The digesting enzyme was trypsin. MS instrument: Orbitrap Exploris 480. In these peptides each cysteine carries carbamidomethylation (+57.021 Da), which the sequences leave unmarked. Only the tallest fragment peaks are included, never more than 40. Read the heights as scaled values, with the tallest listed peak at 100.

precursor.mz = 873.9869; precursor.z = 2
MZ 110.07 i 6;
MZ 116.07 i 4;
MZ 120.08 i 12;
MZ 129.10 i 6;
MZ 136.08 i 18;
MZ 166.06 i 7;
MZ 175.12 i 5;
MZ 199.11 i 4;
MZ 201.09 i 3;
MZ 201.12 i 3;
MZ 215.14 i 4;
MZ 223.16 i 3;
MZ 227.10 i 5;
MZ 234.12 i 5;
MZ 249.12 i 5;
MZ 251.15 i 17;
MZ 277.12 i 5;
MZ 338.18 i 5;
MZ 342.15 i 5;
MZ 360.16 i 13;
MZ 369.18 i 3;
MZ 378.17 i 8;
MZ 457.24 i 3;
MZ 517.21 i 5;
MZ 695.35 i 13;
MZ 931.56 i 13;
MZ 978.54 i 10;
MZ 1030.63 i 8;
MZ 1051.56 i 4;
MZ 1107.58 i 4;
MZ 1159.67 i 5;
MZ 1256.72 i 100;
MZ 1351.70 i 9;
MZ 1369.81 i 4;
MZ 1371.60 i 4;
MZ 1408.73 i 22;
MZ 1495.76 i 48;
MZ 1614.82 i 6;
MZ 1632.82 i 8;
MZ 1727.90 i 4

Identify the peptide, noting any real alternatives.
  EFTLPEVSQTLILTR (confident, 99%)

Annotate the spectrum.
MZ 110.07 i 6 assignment n/a;
MZ 116.07 i 4 assignment n/a;
MZ 120.08 i 12 assignment imm(F);
MZ 129.10 i 6 assignment n/a;
MZ 136.08 i 18 assignment n/a;
MZ 166.06 i 7 assignment n/a;
MZ 175.12 i 5 assignment y1;
MZ 199.11 i 4 assignment PE-CO internal;
MZ 201.09 i 3 assignment n/a;
MZ 201.12 i 3 assignment n/a;
MZ 215.14 i 4 assignment TL internal;
MZ 223.16 i 3 assignment n/a;
MZ 227.10 i 5 assignment PE internal;
MZ 234.12 i 5 assignment n/a;
MZ 249.12 i 5 assignment a2;
MZ 251.15 i 17 assignment n/a;
MZ 277.12 i 5 assignment b2;
MZ 338.18 i 5 assignment n/a;
MZ 342.15 i 5 assignment n/a;
MZ 360.16 i 13 assignment b3-H2O;
MZ 369.18 i 3 assignment n/a;
MZ 378.17 i 8 assignment b3;
MZ 457.24 i 3 assignment n/a;
MZ 517.21 i 5 assignment n/a;
MZ 695.35 i 13 assignment n/a;
MZ 931.56 i 13 assignment y8;
MZ 978.54 i 10 assignment n/a;
MZ 1030.63 i 8 assignment y9;
MZ 1051.56 i 4 assignment n/a;
MZ 1107.58 i 4 assignment n/a;
MZ 1159.67 i 5 assignment y10;
MZ 1256.72 i 100 assignment y11;
MZ 1351.70 i 9 assignment n/a;
MZ 1369.81 i 4 assignment y12;
MZ 1371.60 i 4 assignment n/a;
MZ 1408.73 i 22 assignment n/a;
MZ 1495.76 i 48 assignment n/a;
MZ 1614.82 i 6 assignment n/a;
MZ 1632.82 i 8 assignment n/a;
MZ 1727.90 i 4 assignment n/a
Probable second peptide in the scan: IHSGPFEGLIPFFER [z=2] - b2 251.15, b3 338.18, y5 695.35, y8 978.54, b10 1051.56, y9 1107.58, y11 1351.70, y12 1408.73, y13 1495.76, y14 1632.82